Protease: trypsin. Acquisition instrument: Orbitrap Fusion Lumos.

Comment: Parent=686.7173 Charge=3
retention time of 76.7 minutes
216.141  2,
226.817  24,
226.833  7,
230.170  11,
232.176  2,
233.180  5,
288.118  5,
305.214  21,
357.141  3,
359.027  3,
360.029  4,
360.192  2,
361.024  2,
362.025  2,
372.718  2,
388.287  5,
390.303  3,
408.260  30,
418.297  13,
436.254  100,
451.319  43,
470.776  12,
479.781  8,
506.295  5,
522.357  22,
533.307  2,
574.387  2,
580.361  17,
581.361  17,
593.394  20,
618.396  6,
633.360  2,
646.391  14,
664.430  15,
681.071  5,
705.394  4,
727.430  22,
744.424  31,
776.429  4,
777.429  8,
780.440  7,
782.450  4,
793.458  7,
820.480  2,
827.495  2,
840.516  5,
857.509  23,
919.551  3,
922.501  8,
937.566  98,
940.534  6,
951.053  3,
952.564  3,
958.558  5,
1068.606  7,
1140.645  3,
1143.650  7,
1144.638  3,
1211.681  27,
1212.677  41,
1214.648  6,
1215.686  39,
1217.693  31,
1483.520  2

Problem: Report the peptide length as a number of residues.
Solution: Number of residues: 13.

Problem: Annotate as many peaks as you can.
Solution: 451.319 y1 +K[TMTpro], 522.357 y2 +A, 593.394 y3 +A, 664.430 y4 +A, 827.495 y5 +Y, 418.297 b1 +[TMTpro]-I, 581.361 b2 +Y, 744.424 b3 +Y, 857.509 b4 +I, 958.558 b5 +T, 390.303 a1, 288.118 internal TAD, 305.214 whole tag

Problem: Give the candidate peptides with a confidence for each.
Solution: [TMTpro]-IYYITADSYAAAK[TMTpro] [confident]

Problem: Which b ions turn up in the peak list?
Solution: b1, b2, b3, b4 and b5.